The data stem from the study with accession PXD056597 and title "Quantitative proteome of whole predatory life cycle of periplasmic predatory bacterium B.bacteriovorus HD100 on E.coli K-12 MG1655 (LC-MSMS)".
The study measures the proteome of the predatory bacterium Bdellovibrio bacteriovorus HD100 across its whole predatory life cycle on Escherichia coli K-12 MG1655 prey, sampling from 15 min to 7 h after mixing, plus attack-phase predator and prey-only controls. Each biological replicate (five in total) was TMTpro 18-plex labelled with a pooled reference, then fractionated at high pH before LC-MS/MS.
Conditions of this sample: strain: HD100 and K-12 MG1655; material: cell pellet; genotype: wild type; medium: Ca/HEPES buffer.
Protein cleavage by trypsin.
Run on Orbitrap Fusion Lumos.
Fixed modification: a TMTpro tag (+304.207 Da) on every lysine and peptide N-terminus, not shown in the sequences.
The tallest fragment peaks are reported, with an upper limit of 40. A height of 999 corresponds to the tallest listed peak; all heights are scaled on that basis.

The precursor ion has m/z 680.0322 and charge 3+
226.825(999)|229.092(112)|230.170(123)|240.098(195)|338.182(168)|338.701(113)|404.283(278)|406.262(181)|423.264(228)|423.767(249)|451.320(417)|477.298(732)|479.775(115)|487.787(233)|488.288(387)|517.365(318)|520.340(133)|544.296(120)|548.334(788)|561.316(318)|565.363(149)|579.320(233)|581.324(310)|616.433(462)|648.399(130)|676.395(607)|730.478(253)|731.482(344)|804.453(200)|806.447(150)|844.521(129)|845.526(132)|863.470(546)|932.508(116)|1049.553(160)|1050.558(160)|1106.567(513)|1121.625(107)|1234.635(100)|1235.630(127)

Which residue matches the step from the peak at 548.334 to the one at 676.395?
The interval measures 128.061 and matches glutamine (Q), residue mass 128.059.

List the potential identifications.
1) TAAQQQGWGNIQIYR: 99%

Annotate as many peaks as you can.
y(2) (338.182), y(4) (579.320), y(6) (806.447), y(7) (863.470), y(8) (1049.553), y(9) (1106.567), y(10) (1234.635), b(1) (406.262), b(2) (477.298), b(3) (548.334), b(4) (676.395), b(5) (804.453), b(6) (932.508), y(4)-H2O (561.316), a(3) (520.340), a(4) (648.399), y(8) iso1 (1050.558), y(10) iso1 (1235.630)

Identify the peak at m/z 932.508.
m/z 932.508 is assigned as b(6), that is, the first 6 residues (TAAQQQ), charge 1+.

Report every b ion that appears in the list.
b1, b2, b3, b4, b5 and b6.